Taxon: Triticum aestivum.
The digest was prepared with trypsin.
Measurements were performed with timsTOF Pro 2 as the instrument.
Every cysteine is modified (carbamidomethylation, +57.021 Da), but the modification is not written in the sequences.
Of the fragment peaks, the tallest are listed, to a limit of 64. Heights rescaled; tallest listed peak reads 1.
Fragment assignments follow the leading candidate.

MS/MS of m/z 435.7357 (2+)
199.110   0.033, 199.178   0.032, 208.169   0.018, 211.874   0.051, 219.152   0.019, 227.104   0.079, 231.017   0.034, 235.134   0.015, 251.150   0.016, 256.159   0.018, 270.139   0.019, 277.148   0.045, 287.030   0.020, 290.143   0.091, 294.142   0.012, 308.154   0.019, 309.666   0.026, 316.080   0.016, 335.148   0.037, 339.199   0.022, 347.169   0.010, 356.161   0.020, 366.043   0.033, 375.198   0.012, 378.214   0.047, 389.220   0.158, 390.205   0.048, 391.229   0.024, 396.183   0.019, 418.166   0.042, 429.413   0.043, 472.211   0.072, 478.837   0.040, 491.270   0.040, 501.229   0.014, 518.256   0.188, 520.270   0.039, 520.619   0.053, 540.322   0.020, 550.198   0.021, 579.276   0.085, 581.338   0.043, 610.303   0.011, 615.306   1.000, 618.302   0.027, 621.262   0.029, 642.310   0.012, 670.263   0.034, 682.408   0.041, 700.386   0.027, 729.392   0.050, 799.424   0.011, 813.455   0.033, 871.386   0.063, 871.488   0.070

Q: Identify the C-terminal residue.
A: R, arginine.

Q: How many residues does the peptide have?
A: 8 residues long.

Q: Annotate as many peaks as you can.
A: 290.143 = y2 +DR | 389.220 = y3 +V | 518.256 = y4 +E | 615.306 = y5 +P | 308.154 = y5++ | 799.424 = y7 +AL | 256.159 = b3 +AAL | 581.338 = b6 +PEV | 501.229 = y4-NH3

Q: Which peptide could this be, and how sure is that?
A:
1) AALPEVDR, 0.98

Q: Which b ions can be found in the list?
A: b3 and b6.

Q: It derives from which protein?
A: glutathione transferase (LOC123049448, A0A3B5XZ71), residues 206 to 213.

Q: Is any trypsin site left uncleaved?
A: Missed sites: 0.